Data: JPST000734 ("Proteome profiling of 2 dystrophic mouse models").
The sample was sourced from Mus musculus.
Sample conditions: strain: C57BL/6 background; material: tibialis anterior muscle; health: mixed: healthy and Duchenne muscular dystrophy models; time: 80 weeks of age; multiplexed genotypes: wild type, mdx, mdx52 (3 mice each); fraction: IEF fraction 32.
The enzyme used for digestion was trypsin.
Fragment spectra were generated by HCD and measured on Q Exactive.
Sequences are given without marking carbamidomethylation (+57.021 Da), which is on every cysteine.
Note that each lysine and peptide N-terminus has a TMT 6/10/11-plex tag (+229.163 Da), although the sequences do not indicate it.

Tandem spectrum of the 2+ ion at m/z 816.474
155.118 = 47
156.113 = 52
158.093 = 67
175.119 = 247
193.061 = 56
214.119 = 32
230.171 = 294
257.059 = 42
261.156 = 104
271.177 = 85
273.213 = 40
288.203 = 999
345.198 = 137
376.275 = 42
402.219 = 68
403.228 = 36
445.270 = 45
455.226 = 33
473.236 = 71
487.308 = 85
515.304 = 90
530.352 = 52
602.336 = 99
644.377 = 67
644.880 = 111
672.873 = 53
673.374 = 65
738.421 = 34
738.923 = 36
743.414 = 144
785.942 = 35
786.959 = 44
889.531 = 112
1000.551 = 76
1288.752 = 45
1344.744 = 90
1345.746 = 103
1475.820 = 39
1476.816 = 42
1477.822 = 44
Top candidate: DGIIDKEDLR (0.99)
Mods: only the fixed ones | Theoretical neutral mass: 1630.9296 Da | Matched intensity: 73% | Bonds covered: 7 of 9 | Measured neutral mass: 1630.933 Da | Residues whose order the peaks leave open: I4-D5, K6-E7
Fragment annotation:
158.09 y1-NH3
175.12 y1
230.17 intact tag
271.18 y2-NH3
288.20 y2
345.20 b1
402.22 b2
403.23 y3
445.27 y5++
487.31 a3
515.30 b3
602.34 internal DKE
644.38 y9++
672.87 b8++
673.37 b8++ isotope
743.41 b5
889.53 y5
1344.74 b8
1345.75 b8 isotope